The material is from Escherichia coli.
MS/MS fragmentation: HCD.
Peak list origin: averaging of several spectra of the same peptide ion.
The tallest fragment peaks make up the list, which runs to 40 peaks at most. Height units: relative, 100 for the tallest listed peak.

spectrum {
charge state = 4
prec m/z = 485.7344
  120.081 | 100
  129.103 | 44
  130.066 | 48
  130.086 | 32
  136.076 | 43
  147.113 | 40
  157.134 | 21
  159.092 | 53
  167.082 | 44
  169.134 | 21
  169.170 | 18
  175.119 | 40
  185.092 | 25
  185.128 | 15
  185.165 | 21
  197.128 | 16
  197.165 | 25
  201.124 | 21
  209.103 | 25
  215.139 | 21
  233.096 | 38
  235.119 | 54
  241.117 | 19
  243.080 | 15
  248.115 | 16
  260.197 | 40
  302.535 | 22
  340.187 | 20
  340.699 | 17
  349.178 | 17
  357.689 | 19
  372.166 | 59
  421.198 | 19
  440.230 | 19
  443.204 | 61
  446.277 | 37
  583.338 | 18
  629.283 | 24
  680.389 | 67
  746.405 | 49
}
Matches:
1) AYHAWLEMEEPHWLK (firm)
PTMs: none; Theoretical neutral mass: 1938.9087 Da
Fragment ions: y5 = 680.39 | b4 = 443.20 | b3 = 372.17 | W immonium = 159.09 | y1-18 = 129.10 | Y immonium = 136.08 | y2 = 260.20 | y1 = 147.11 | y3 = 446.28 | y1-17 = 130.09 | b5 = 629.28 | int(PHW) = 421.20 | y4 = 583.34 | y5(2+) = 340.70